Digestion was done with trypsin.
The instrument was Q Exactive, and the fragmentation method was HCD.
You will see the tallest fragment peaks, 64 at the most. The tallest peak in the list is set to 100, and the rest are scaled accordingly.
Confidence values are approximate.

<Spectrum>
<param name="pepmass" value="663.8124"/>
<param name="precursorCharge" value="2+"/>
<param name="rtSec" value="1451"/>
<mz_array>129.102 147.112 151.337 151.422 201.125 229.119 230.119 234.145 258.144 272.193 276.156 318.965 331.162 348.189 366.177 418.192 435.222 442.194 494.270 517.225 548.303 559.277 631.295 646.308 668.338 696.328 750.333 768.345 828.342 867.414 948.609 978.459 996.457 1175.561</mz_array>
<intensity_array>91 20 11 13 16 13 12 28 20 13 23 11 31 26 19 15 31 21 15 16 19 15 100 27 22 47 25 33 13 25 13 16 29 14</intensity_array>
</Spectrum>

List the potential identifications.
SDKEVHPEEEK, 99%

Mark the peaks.
631.295 y5+, 129.102 y1-H2O+, 696.328 b6+, 768.345 y6+, 331.162 b3+, 996.457 y8+, 867.414 y7+, 750.333 y6-H2O+, 276.156 y2+, 668.338 a6+, 442.194 b4-H2O+, 147.112 y1+, 258.144 y2-H2O+, 366.177 internal-EVH, 978.459 y8-H2O+, 517.225 b9-H2O++, 201.125 internal-EV-CO, 494.270 internal-KEVH, 559.277 b5+, 229.119 internal-EV

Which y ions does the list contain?
y1, y2, y5, y6, y7 and y8.

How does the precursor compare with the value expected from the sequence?
The theoretical m/z is 663.8122, which gives an error of +0.2 ppm.

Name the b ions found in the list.
b3, b5 and b6.